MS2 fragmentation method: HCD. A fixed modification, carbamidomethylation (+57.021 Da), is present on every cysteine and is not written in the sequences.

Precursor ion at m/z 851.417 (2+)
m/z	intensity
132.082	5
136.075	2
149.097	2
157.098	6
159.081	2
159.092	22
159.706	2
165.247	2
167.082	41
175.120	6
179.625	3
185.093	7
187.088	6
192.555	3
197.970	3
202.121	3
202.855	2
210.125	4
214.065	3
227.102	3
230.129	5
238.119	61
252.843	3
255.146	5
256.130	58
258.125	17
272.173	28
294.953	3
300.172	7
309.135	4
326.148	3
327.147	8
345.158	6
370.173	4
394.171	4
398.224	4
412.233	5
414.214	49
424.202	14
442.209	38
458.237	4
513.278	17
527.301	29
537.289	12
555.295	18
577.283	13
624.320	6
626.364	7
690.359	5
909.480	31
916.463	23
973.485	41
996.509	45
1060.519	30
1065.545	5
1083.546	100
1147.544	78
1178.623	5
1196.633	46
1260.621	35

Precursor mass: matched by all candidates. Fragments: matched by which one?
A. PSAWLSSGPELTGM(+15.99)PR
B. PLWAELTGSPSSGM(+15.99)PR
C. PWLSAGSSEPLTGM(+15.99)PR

It's A: PSAWLSSGPELTGM(+15.99)PR. The b and y ion matches total 13 for A, 2 for B and 7 for C.

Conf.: confident
Annotation: [(175.120, "y1"), (272.173, "y2"), (577.283, "y5"), (690.359, "y6"), (916.463, "y8"), (973.485, "y9"), (1060.519, "y10"), (1147.544, "y11"), (1260.621, "y12"), (185.093, "b2"), (256.130, "b3"), (442.209, "b4"), (555.295, "b5"), (255.146, "y2-NH3"), (412.233, "y4-CH4SO"), (513.278, "y5-CH4SO"), (626.364, "y6-CH4SO"), (909.480, "y9-CH4SO"), (996.509, "y10-CH4SO"), (1083.546, "y11-CH4SO"), (1196.633, "y12-CH4SO"), (167.082, "b2-H2O"), (238.119, "b3-H2O"), (424.202, "b4-H2O"), (537.289, "b5-H2O"), (624.320, "b6-H2O"), (157.098, "a2"), (414.214, "a4"), (527.301, "a5"), (227.102, "internal PE"), (230.129, "internal AW-CO"), (258.125, "internal AW"), (300.172, "internal WL"), (327.147, "internal SAW-H2O"), (345.158, "internal SAW"), (159.092, "imm(W)")]